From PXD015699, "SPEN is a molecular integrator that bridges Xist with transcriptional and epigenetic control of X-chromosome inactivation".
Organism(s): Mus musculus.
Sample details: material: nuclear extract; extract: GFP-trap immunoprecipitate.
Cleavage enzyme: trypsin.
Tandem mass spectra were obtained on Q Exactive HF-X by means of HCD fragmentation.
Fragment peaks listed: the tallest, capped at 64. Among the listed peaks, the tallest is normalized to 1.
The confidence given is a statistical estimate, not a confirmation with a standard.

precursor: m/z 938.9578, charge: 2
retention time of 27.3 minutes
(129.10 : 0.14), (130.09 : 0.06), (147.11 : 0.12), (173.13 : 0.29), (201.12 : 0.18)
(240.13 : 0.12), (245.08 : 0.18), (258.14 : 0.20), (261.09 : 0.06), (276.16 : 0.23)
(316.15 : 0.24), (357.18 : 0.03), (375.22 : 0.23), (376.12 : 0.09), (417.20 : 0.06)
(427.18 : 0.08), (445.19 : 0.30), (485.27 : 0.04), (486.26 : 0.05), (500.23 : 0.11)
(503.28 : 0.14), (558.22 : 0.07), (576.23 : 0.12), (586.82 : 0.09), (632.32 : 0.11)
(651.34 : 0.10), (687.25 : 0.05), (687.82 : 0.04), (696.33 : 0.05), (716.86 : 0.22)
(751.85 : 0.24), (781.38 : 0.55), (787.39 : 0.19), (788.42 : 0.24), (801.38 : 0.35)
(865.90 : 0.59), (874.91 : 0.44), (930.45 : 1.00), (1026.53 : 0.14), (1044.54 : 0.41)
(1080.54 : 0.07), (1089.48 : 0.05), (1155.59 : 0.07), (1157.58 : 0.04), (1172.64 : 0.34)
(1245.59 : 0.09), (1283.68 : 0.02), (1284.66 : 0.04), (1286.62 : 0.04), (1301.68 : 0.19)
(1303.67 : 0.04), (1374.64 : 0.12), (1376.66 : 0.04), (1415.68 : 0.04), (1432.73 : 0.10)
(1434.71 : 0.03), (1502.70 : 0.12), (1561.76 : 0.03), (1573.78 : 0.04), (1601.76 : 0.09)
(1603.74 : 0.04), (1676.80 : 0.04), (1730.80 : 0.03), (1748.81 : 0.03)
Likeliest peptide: SLDEMEKQQREQVEK
Probability: 99%
Modified residues: none
Chemical formula: C76H129N23O30S
Error: +0.7 ppm
Matched intensity: 85%
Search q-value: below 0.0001
Protein match: Splicing factor, proline- and glutamine-rich (Sfpq, Q8VIJ6)
Neutral mass: 1875.901 Da
Stretches of unproven order: S1-L2
Explained peaks: 147.11: y_1 | 276.16: y_2 | 375.22: y_3 | 503.28: y_4 | 632.32: y_5 | 788.42: y_6 | 1044.54: y_8 | 1172.64: y_9 | 586.82: y_9 2+ | 1301.68: y_10 | 651.34: y_10 2+ | 1432.73: y_11 | 716.86: y_11 2+ | 1561.76: y_12 | 781.38: y_12 2+ | 1676.80: y_13 | 201.12: b_2 | 316.15: b_3 | 445.19: b_4 | 576.23: b_5 | 1089.48: b_9 | 1245.59: b_10 | 1374.64: b_11 | 687.82: b_11 2+ | 1502.70: b_12 | 751.85: b_12 2+ | 1601.76: b_13 | 801.38: b_13 2+ | 1730.80: b_14 | 865.90: b_14 2+ | 129.10: y_1-H2O | 130.09: y_1-NH3 | 258.14: y_2-H2O | 485.27: y_4-H2O | 486.26: y_4-NH3 | 1026.53: y_8-H2O | 1283.68: y_10-H2O | 1284.66: y_10-NH3 | 427.18: b_4-H2O | 558.22: b_5-H2O | 173.13: a_2 | 417.20: a_4 | 930.45: precursor-NH3 2+ | 245.08: int. DE | 261.09: int. EM | 357.18: int. EQV | 376.12: int. DEM